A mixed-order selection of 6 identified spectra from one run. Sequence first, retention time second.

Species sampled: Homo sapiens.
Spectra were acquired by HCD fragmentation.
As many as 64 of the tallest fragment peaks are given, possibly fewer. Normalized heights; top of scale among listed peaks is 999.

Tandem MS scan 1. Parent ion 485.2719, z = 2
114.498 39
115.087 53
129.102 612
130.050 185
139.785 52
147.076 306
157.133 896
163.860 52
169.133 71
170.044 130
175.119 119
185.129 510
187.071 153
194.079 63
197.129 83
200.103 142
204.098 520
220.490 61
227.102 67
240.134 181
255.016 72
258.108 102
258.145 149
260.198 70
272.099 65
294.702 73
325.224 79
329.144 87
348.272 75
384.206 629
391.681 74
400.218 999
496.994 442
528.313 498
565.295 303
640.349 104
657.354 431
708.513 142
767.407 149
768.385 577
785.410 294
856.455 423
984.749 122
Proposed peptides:
1. LAQEKPVGQ, probability 99%
Ion assignments:
130.050 → y1-NH3
147.076 → y1
157.133 → a2
169.133 → internal-PV-CO
185.129 → b2
187.071 → y2-NH3
197.129 → internal-PV
200.103 → internal-AQ
204.098 → y2
240.134 → internal-EK-H2O
258.108 → internal-QE
258.145 → internal-EK
325.224 → internal-KPV
329.144 → internal-AQE
384.206 → y7-H2O^2
400.218 → y4
528.313 → y5
657.354 → y6
767.407 → y7-H2O
768.385 → y7-NH3
785.410 → y7
856.455 → y8
Elution time: 25.5 minutes

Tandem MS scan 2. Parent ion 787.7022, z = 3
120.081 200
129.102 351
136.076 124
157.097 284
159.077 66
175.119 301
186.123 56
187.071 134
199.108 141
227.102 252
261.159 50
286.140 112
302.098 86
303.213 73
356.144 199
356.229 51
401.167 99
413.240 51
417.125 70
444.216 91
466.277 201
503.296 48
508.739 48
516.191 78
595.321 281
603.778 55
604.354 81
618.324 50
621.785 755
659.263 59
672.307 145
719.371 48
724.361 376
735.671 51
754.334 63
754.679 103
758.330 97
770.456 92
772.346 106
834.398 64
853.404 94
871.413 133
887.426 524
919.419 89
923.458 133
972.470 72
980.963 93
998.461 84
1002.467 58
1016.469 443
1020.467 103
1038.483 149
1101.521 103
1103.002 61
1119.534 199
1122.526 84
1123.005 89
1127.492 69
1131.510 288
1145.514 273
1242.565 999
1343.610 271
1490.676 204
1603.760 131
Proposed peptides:
1. VGEDDGGKLFTPEEYEEYKR, probability 99%
Ion assignments:
120.081 → imm. F
129.102 → a2
136.076 → imm. Y
157.097 → b2
159.077 → internal-GE-CO
175.119 → y1
186.123 → internal-GK
187.071 → internal-GE
199.108 → internal-TP
227.102 → internal-PE
261.159 → internal-LF
286.140 → b3
302.098 → internal-GED
303.213 → y2
356.144 → internal-PEE
356.229 → internal-GGKL
401.167 → b4
417.125 → internal-GEDD
444.216 → y6^2
466.277 → y3
508.739 → y7^2
516.191 → b5
595.321 → y4
621.785 → y9^2
672.307 → y10^2
724.361 → y5
735.671 → y18^3
754.679 → y19^3
758.330 → b8
853.404 → b9-H2O
871.413 → b9
887.426 → y6
923.458 → y15^2
980.963 → y16^2
998.461 → y7-H2O
1016.469 → y7
1038.483 → y17^2
1101.521 → b11-H2O
1103.002 → y18^2
1119.534 → b11
1123.005 → y19-NH3^2
1127.492 → y8-H2O
1131.510 → y19^2
1145.514 → y8
1242.565 → y9
1343.610 → y10
1490.676 → y11
1603.760 → y12
Elution time: 40.1 minutes

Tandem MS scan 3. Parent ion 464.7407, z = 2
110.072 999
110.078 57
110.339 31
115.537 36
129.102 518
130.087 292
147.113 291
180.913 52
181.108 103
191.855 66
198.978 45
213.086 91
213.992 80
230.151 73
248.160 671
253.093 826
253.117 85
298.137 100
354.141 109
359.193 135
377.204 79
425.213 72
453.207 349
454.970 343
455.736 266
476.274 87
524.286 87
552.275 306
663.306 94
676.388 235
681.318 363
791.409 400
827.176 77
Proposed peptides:
1. HDTVVETK, probability 99%
Ion assignments:
110.072 → imm. H
129.102 → y1-H2O
130.087 → y1-NH3
147.113 → y1
230.151 → y2-H2O
248.160 → y2
253.093 → b2
354.141 → b3
359.193 → y3-H2O
377.204 → y3
425.213 → a4
453.207 → b4
455.736 → precursor-H2O^2
476.274 → y4
524.286 → a5
552.275 → b5
663.306 → b6-H2O
676.388 → y6
681.318 → b6
791.409 → y7
Elution time: 23.5 minutes

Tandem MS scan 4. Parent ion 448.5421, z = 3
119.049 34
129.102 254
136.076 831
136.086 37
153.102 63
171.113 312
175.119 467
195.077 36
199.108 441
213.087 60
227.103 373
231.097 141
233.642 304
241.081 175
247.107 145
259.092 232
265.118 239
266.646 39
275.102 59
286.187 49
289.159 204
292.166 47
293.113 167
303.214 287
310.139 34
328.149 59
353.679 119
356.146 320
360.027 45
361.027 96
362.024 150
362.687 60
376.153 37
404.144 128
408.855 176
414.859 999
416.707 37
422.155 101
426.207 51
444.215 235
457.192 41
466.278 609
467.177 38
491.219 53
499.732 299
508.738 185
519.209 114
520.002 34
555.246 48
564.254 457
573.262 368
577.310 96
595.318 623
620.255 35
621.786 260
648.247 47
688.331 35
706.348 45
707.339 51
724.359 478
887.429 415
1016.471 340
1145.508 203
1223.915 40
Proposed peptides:
1. TPEEYEEYKR, probability 99%
Ion assignments:
136.076 → imm. Y
171.113 → a2
175.119 → y1
199.108 → b2
227.103 → internal-PE
231.097 → internal-EE-CO
233.642 → y3^2
241.081 → internal-EE-H2O
259.092 → internal-EE
265.118 → internal-EY-CO
275.102 → internal-EY-H2O
286.187 → y2-NH3
289.159 → y4-H2O^2
292.166 → internal-YK
293.113 → internal-EY
303.214 → y2
310.139 → b3-H2O
328.149 → b3
353.679 → y5-H2O^2
356.146 → internal-PEE
362.687 → y5^2
404.144 → internal-EEY-H2O
414.859 → y9^3
422.155 → internal-EEY
444.215 → y6^2
457.192 → b4
466.278 → y3
499.732 → y7-H2O^2
508.738 → y7^2
519.209 → internal-PEEY
564.254 → y8-H2O^2
573.262 → y8^2
577.310 → y4-H2O
595.318 → y4
620.255 → b5
621.786 → y9^2
648.247 → internal-PEEYE
706.348 → y5-H2O
707.339 → y5-NH3
724.359 → y5
887.429 → y6
1016.471 → y7
1145.508 → y8
Elution time: 28.0 minutes

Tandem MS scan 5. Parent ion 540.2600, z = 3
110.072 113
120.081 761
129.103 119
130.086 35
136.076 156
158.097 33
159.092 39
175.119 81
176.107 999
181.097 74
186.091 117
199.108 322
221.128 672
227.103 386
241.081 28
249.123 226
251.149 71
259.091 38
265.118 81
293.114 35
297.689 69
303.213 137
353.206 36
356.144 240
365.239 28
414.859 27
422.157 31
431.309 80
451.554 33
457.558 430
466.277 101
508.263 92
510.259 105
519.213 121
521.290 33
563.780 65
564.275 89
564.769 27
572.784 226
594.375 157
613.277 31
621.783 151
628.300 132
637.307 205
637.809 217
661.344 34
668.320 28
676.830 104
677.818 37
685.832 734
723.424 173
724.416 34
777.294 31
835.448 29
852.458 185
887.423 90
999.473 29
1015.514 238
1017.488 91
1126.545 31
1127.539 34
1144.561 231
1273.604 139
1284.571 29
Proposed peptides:
1. FTPEEYEEYKRK, probability 90%
Ion assignments:
120.081 → imm. F
129.103 → y1-H2O
130.086 → y1-NH3
136.076 → imm. Y
181.097 → internal-TP-H2O
199.108 → internal-TP
221.128 → a2
227.103 → internal-PE
241.081 → internal-EE-H2O
249.123 → b2
259.091 → internal-EE
265.118 → internal-EY-CO
293.114 → internal-EY
297.689 → y4^2
303.213 → y2
353.206 → y5-H2O^2
356.144 → internal-PEE
422.157 → internal-EEY
431.309 → y3
457.558 → y10^3
508.263 → y7^2
563.780 → y8-H2O^2
564.275 → y8-NH3^2
572.784 → y8^2
594.375 → y4
628.300 → y9-H2O^2
637.307 → y9^2
637.809 → y9^2 M+1
676.830 → y10-H2O^2
685.832 → y10^2
777.294 → internal-PEEYEE
852.458 → y6
1015.514 → y7
1126.545 → y8-H2O
1127.539 → y8-NH3
1144.561 → y8
1273.604 → y9
Elution time: 35.9 minutes

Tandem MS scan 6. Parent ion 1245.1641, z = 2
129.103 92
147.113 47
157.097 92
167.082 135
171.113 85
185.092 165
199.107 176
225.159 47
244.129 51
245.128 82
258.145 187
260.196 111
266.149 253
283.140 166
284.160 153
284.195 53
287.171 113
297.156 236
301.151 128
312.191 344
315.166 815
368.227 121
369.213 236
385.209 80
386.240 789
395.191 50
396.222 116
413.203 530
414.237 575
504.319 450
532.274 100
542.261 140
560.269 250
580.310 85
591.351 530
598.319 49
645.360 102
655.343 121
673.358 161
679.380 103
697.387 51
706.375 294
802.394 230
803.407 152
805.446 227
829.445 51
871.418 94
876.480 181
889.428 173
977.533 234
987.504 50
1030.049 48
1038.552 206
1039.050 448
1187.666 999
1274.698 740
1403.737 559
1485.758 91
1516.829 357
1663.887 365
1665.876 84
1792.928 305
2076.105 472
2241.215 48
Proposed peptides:
1. SGIGVPSVEFLESPITAVDSPFLK, probability 99%
Ion assignments:
129.103 → y1-H2O
147.113 → y1
157.097 → internal-GV
167.082 → internal-PS-H2O
171.113 → internal-GI
185.092 → internal-PS
245.128 → internal-PF
258.145 → b3
260.196 → y2
266.149 → internal-VPS-H2O
284.160 → internal-VPS
287.171 → a4
297.156 → b4-H2O
312.191 → internal-PIT
315.166 → b4
386.240 → a5
396.222 → b5-H2O
413.203 → internal-PSVE
414.237 → b5
504.319 → y4
560.269 → internal-PSVEF
580.310 → b7-H2O
591.351 → y5
598.319 → b7
673.358 → internal-PSVEFL
679.380 → b8-H2O
697.387 → b8
706.375 → y6
805.446 → y7
876.480 → y8
977.533 → y9
1038.552 → y19^2
1039.050 → y19^2 M+1
1187.666 → y11
1274.698 → y12
1403.737 → y13
1516.829 → y14
1663.887 → y15
1792.928 → y16
2076.105 → y19
Elution time: 60.5 minutes